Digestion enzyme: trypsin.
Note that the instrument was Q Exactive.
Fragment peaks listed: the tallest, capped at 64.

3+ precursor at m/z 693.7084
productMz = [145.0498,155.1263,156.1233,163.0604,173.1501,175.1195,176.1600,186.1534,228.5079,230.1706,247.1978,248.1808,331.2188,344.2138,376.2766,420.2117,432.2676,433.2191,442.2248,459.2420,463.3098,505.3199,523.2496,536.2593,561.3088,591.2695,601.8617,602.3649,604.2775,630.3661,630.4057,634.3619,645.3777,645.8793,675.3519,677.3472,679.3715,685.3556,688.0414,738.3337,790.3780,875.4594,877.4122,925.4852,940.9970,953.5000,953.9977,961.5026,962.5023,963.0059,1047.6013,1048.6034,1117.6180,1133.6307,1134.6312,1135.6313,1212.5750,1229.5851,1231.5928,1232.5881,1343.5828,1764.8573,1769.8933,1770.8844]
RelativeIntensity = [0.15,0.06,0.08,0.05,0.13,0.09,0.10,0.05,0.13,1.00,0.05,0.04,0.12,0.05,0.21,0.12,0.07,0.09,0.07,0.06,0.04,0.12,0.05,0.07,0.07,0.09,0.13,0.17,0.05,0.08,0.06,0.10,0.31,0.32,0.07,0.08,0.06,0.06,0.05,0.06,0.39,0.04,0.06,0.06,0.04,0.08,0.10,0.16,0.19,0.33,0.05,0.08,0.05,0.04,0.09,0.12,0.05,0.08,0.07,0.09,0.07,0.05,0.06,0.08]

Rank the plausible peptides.
[TMT6plex]-TTENDSPNK[TMT6plex]EEK[TMT6plex]
Match confidence: 99%

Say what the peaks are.
intact tag (230.1706) | b1 (331.2188) | y1 (376.2766) | b2 (432.2676) | y2 (505.3199) | b3 (561.3088) | y6++ (601.8617) | y6++ M+1 (602.3649) | y3 (634.3619) | y7++ (645.3777) | y7++ M+1 (645.8793) | b4 (675.3519) | p-NH3+++ (688.0414) | b5 (790.3780) | b6 (877.4122)

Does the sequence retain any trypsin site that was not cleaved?
1, on the C-terminal side of K9.

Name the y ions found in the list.
y1, y2, y3, y6 and y7.

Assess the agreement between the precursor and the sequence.
Theory gives m/z 693.7106; the error is then -3.2 ppm.